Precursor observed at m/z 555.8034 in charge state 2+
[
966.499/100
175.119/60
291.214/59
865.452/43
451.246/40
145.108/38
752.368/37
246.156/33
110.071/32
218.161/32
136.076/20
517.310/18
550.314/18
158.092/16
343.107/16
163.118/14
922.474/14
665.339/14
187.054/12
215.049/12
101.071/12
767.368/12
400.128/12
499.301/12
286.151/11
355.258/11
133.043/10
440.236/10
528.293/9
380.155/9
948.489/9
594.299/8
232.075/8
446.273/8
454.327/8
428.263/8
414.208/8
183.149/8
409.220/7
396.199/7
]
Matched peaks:
ion	m/z
y(1) +R	175.119
y(4) +YQQ	594.299
y(5) +A	665.339
y(6) +S	752.368
y(7) +L	865.452
b(1) +[+144.1021]-T	246.156
b(3) +LS	446.273
b(4) +A	517.310
y(1)-NH3	158.092
y(2)-NH3	286.151
y(3)-NH3	414.208
b(3)-H2O	428.263
b(4)-H2O	499.301
a(1)	218.161
immonium Q	101.071
immonium Y	136.076
cleaved tag	145.108
Call: [+144.1021]-TLSAYQQR
Posterior probability: 0.99
Not ruled out: none close
Modifications: an iTRAQ 4-plex tag on the N-terminus
Calculated mass: 1109.5951 Da
Precursor mass error: -2.6 ppm
Share of listed intensity explained: 46%
Cleavages seen: 5 of 7
Protein: GRIP and coiled-coil domain-containing protein 2 (Gcc2, Q8CHG3)
Position in protein: 1283-1290
Protein's organism: Mus musculus
Precursor neutral mass: 1109.592 Da

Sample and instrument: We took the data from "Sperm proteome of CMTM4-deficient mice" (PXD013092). Organism: Mus musculus. Conditions of this sample: material: sperm; itraq mix: Cmtm4 knockout and wild type. Digestion protease: trypsin. The measurements were made on Q Exactive.